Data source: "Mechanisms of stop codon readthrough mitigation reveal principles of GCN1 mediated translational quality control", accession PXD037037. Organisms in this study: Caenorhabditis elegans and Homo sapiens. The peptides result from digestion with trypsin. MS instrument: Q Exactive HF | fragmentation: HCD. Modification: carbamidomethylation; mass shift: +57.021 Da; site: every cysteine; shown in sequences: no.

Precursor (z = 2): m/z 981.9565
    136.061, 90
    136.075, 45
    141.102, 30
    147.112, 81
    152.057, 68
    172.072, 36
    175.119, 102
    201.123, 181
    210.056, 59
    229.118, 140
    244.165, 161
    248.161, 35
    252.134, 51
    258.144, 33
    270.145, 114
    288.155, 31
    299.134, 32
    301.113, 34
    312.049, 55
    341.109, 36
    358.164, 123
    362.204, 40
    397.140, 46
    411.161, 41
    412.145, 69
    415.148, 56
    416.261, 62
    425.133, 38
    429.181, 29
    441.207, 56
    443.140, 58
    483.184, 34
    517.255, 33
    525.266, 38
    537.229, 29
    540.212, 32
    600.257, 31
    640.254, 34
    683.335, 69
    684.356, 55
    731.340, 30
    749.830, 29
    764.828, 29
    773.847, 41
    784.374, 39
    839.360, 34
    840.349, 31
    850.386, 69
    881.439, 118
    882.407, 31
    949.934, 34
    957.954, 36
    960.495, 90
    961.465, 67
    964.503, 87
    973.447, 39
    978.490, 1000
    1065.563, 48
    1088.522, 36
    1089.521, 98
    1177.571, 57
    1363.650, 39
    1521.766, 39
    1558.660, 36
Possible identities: {"DLEAGNGEAQPPTGTYNTK": 0.99}
Modifications: none | Precursor error: +0.9 ppm | Share of listed intensity explained: 56% | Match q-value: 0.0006 | Measured neutral mass: 1961.898 Da
What each peak is:
    136.061, 90 n/a
    136.075, 45 imm(Y)
    141.102, 30 n/a
    147.112, 81 y1
    152.057, 68 n/a
    172.072, 36 internal-GN
    175.119, 102 n/a
    201.123, 181 a2
    210.056, 59 n/a
    229.118, 140 b2
    244.165, 161 n/a
    248.161, 35 y2
    252.134, 51 n/a
    258.144, 33 n/a
    270.145, 114 n/a
    288.155, 31 n/a
    299.134, 32 n/a
    301.113, 34 internal-NGE
    312.049, 55 n/a
    341.109, 36 n/a
    358.164, 123 b3
    362.204, 40 y3
    397.140, 46 n/a
    411.161, 41 n/a
    412.145, 69 n/a
    415.148, 56 n/a
    416.261, 62 n/a
    425.133, 38 n/a
    429.181, 29 n/a
    441.207, 56 n/a
    443.140, 58 n/a
    483.184, 34 n/a
    517.255, 33 n/a
    525.266, 38 y4
    537.229, 29 n/a
    540.212, 32 n/a
    600.257, 31 b6
    640.254, 34 b7-NH3
    683.335, 69 y6
    684.356, 55 n/a
    731.340, 30 n/a
    749.830, 29 n/a
    764.828, 29 n/a
    773.847, 41 n/a
    784.374, 39 y7
    839.360, 34 b9-H2O
    840.349, 31 b9-NH3
    850.386, 69 n/a
    881.439, 118 y8
    882.407, 31 n/a
    949.934, 34 n/a
    957.954, 36 n/a
    960.495, 90 y9-H2O
    961.465, 67 y9-NH3
    964.503, 87 n/a
    973.447, 39 precursor-NH3(2+)
    978.490, 1000 y9
    1065.563, 48 n/a
    1088.522, 36 y10-H2O
    1089.521, 98 y10-NH3
    1177.571, 57 y11
    1363.650, 39 y13
    1521.766, 39 n/a
    1558.660, 36 n/a